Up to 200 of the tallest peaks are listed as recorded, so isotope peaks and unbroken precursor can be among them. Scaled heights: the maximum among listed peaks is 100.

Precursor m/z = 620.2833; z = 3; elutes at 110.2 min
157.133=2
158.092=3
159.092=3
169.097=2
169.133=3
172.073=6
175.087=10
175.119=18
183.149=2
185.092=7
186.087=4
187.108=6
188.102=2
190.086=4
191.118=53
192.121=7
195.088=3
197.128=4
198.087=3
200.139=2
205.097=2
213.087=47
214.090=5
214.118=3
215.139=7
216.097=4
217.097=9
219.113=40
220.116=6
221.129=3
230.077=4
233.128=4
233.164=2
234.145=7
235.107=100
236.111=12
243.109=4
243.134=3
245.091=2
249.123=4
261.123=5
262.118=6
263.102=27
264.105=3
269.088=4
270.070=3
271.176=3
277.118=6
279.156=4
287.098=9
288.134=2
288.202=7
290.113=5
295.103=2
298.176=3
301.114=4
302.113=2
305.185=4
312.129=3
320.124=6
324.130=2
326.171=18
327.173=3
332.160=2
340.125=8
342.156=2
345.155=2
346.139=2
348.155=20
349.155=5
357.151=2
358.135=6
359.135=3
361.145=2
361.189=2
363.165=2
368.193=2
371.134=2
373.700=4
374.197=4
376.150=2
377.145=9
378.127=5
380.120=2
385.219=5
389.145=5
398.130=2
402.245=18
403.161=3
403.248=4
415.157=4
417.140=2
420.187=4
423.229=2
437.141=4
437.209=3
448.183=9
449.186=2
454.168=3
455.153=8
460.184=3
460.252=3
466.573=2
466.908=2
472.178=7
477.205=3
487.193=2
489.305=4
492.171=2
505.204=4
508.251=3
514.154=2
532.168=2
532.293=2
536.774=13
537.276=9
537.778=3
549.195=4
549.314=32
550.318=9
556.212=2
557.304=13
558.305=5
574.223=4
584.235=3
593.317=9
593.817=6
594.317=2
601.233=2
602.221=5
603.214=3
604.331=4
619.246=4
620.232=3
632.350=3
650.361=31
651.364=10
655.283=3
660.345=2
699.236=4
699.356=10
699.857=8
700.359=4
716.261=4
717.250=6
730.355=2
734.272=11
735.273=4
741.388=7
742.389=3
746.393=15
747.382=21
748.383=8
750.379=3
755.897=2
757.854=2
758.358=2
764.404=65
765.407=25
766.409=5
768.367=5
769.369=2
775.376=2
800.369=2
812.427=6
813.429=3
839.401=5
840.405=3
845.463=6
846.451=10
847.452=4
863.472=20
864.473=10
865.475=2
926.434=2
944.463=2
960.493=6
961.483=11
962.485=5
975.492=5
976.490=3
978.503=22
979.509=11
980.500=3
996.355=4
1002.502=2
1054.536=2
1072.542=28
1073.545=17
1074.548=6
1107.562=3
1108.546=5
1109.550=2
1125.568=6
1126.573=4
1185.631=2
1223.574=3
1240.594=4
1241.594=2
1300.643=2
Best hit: DFGGAGNDFDVNTFNLR
Estimated probability: 99%
Lower-ranked matches: n/a
Mods: none
Molecular formula: C81H115N23O28
Share of listed intensity explained: 50%
Cleavages seen: 15 of 16
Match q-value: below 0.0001
Precursor neutral mass: 1857.828 Da
Assignments: y1+ (175.119), y2+ (288.202), y3+ (402.245), y4+ (549.314), y5+ (650.361), y6+ (764.404), y7+ (863.472), y8+ (978.503), y9+ (1125.568), y10+ (1240.594), b2+ (263.102), b3+ (320.124), b4+ (377.145), b5+ (448.183), b6+ (505.204), b8+ (734.272), y1-NH3+ (158.092), y2-NH3+ (271.176), y3-NH3+ (385.219), y4-NH3+ (532.293), y5-H2O+ (632.350), y6-H2O+ (746.393), y6-NH3+ (747.382), y6-H2O++ (373.700), y7-H2O+ (845.463), y7-NH3+ (846.451), y8-H2O+ (960.493), y9-H2O+ (1107.562), y9-NH3+ (1108.546), y10-NH3+ (1223.574), b2-H2O+ (245.091), b3-H2O+ (302.113), b6-H2O+ (487.193), b7-H2O+ (601.233), b7-NH3+ (602.221), b8-H2O+ (716.261), b8-NH3+ (717.250), a2+ (235.107), a5+ (420.187), a6+ (477.205), int. GN (172.073), int. GGA (186.087), int. NT-CO (188.102), int. NT-H2O (198.087), int. FG (205.097), int. VN (214.118), int. NT (216.097), int. TF-CO (221.129), int. ND (230.077), int. AGN (243.109), int. TF (249.123), int. FN (262.118), int. GND (287.098), int. NTF-H2O (345.155), int. AGND (358.135), int. NTF (363.165), int. DFD (378.127), int. NDFD (492.171), a2+ isotope (236.111), b2+ isotope (264.105), int. AGND isotope (359.135), y3+ isotope (403.248), b5+ isotope (449.186), y4+ isotope (550.318), y5+ isotope (651.364), b8+ isotope (735.273), y6-NH3+ isotope (748.383), y6+ isotope (765.407), y6+ 2nd isotope (766.409), y7-NH3+ isotope (847.452), y7+ isotope (864.473), y7+ 2nd isotope (865.475), y8+ isotope (979.509), y9-NH3+ isotope (1109.550), y9+ isotope (1126.573), y10+ isotope (1241.594)
Probable second peptide in the scan: AFELPDLPYAHDALASK [z=3] - b2+ (219.113), y2+ (234.145), b3+ (348.155), y5+ (489.305), y6+ (604.331), y7+ (741.388), y8+ (812.427), y9+ (975.492), y10+ (1072.542), y11+ (1185.631)

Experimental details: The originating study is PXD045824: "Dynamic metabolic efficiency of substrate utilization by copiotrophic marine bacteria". Species listed for the study: Alteromonas macleodii and Ruegeria pomeroyi DSS-3. Sample conditions: strain: DSS-3; material: cells; medium: acetate. Proteins were subjected to digestion with trypsin. Measured on Orbitrap Fusion.